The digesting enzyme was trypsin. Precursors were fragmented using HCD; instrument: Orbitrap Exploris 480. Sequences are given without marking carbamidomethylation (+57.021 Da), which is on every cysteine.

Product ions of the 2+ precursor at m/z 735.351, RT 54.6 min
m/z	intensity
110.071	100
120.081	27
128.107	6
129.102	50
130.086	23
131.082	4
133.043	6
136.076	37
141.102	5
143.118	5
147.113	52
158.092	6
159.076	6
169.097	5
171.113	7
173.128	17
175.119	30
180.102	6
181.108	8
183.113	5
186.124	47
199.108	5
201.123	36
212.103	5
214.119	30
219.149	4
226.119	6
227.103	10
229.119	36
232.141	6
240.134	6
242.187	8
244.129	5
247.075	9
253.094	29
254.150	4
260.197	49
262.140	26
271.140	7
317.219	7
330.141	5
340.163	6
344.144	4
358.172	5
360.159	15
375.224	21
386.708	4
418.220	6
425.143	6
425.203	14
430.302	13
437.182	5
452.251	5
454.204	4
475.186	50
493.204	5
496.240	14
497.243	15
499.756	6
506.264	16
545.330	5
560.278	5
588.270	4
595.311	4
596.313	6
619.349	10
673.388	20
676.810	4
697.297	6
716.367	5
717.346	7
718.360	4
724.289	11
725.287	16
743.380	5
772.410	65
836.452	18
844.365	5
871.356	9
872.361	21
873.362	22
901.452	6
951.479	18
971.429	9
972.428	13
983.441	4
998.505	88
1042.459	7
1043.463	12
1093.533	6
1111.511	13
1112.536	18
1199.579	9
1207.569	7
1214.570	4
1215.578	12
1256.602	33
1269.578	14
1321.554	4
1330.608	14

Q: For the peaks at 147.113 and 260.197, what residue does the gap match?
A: The match is leucine or isoleucine (L/I): gap 113.084, residue mass 113.084.

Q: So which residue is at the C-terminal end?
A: Lysine (K)

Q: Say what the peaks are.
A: 147.113: y1 | 260.197: y2 | 317.219: y3 | 430.302: y4 | 545.330: y5 | 673.388: y7 | 836.452: y8 | 951.479: y9 | 1111.511: y10 | 1269.578: y12 | 201.123: b2 | 129.102: y1-H2O | 130.086: y1-NH3 | 242.187: y2-H2O | 676.810: y13-H2O²⁺ | 183.113: b2-H2O | 240.134: b3-H2O | 173.128: a2 | 133.043: Imm-C(cam) | 136.076: Imm-Y

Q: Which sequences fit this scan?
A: VTGTCDYGADLGIK
Confidence in the match: 99%

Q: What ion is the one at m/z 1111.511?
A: mz=1111.511; ion=y10; description=the last 10 residues (CDYGADLGIK), charge 1+

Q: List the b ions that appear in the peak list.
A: b2.

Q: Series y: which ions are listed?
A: y1, y2, y3, y4, y5, y7, y8, y9, y10 and y12.